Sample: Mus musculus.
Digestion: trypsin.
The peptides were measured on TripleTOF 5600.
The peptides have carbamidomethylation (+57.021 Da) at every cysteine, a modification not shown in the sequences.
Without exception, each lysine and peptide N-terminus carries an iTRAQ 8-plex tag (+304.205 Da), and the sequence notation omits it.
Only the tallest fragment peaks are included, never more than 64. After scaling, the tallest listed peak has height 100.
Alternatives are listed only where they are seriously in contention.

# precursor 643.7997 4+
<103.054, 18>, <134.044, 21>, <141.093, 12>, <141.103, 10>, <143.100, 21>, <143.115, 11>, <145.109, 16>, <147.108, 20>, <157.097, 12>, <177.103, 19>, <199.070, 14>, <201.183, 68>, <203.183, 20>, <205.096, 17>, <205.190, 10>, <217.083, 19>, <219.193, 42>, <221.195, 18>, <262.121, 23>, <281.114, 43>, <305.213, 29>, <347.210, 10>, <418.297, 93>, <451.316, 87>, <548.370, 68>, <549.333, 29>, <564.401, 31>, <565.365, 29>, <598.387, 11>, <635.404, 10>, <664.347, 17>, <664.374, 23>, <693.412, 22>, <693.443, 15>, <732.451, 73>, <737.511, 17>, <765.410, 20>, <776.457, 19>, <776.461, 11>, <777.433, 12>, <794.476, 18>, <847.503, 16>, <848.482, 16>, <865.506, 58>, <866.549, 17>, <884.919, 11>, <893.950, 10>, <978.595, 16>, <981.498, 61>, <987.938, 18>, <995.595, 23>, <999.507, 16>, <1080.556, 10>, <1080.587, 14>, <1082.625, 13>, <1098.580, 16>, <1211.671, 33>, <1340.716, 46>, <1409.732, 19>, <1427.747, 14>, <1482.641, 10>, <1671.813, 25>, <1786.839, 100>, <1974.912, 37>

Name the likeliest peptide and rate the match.
KEESEESEDDMGFGLFD
How sure: secure
Could also be: none in contention

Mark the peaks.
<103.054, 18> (?), <134.044, 21> (y1), <141.093, 12> (?), <141.103, 10> (?), <143.100, 21> (?), <143.115, 11> (?), <145.109, 16> (?), <147.108, 20> (?), <157.097, 12> (?), <177.103, 19> (?), <199.070, 14> (?), <201.183, 68> (?), <203.183, 20> (?), <205.096, 17> (?), <205.190, 10> (?), <217.083, 19> (?), <219.193, 42> (?), <221.195, 18> (?), <262.121, 23> (?), <281.114, 43> (y2), <305.213, 29> (cleaved tag), <347.210, 10> (?), <418.297, 93> (?), <451.316, 87> (?), <548.370, 68> (?), <549.333, 29> (?), <564.401, 31> (?), <565.365, 29> (?), <598.387, 11> (?), <635.404, 10> (?), <664.347, 17> (?), <664.374, 23> (?), <693.412, 22> (?), <693.443, 15> (?), <732.451, 73> (?), <737.511, 17> (b1), <765.410, 20> (?), <776.457, 19> (?), <776.461, 11> (?), <777.433, 12> (?), <794.476, 18> (?), <847.503, 16> (?), <848.482, 16> (?), <865.506, 58> (?), <866.549, 17> (b2), <884.919, 11> (b10-H2O++), <893.950, 10> (?), <978.595, 16> (?), <981.498, 61> (?), <987.938, 18> (?), <995.595, 23> (b3), <999.507, 16> (?), <1080.556, 10> (?), <1080.587, 14> (?), <1082.625, 13> (b4), <1098.580, 16> (?), <1211.671, 33> (b5), <1340.716, 46> (b6), <1409.732, 19> (b7-H2O), <1427.747, 14> (b7), <1482.641, 10> (?), <1671.813, 25> (b9), <1786.839, 100> (b10), <1974.912, 37> (b12)

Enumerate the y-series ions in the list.
y1 and y2.

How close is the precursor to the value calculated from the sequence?
Computed m/z 643.8019, giving -3.4 ppm error.

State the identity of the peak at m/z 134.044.
The peak at m/z 134.044 is assigned to y1, which represents the last residue (D), charge 1+.